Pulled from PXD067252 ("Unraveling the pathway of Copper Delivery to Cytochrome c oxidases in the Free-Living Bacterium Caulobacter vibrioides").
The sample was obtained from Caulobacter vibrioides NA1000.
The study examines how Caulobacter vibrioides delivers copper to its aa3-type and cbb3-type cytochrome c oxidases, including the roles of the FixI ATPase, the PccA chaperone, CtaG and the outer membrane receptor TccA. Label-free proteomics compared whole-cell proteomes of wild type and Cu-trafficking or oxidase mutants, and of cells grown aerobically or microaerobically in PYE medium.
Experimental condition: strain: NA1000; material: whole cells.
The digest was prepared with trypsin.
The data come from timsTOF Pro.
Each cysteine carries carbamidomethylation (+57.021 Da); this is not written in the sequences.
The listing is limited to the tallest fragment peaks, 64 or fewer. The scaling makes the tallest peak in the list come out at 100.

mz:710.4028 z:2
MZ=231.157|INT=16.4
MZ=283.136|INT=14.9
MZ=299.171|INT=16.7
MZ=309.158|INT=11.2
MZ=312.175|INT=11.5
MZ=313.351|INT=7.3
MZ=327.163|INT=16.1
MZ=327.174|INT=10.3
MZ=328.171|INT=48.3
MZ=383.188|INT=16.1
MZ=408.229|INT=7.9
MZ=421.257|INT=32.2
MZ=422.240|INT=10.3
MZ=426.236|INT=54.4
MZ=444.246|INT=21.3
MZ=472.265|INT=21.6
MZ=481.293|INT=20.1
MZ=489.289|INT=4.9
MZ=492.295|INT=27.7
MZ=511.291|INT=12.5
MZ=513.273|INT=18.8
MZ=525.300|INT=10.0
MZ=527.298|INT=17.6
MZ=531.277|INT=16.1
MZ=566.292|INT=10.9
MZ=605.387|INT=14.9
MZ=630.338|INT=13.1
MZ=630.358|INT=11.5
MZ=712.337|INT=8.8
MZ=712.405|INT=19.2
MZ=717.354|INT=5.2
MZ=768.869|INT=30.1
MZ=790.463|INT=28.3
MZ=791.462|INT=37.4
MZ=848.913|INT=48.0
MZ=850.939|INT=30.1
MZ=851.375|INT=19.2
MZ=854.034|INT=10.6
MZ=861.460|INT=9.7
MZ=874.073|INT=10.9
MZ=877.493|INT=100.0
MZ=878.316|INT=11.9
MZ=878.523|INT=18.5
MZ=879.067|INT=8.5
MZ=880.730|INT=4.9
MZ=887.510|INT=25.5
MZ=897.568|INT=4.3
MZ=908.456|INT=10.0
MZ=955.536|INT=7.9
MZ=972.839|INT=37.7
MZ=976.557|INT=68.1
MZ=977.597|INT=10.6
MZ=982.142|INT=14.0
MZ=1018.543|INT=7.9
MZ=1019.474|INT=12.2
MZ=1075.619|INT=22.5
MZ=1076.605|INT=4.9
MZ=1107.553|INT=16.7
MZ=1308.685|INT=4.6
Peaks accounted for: int ANI (299.171) | b(4)-H2O (327.163) | y(3) (421.257) | b(5)-H2O (426.236) | b(5) (444.246) | y(4) (492.295) | b(6)-H2O (525.300) | y(5) (605.387) | b(7) (630.338) | y(12)-H2O++ (630.358) | y(7) (790.463) | y(8) (877.493) | y(9) (976.557) | y(10) (1075.619)
Matches:
#1 AATTVVSANIAFVR (prob. 99%)
Monoisotopic mass: 1418.7882 Da
Intensity explained: 38%
Backbone bonds with an ion: 7 of 13
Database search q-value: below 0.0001
Residues whose order the peaks leave open: A1-T4, A8-N9, F12-R14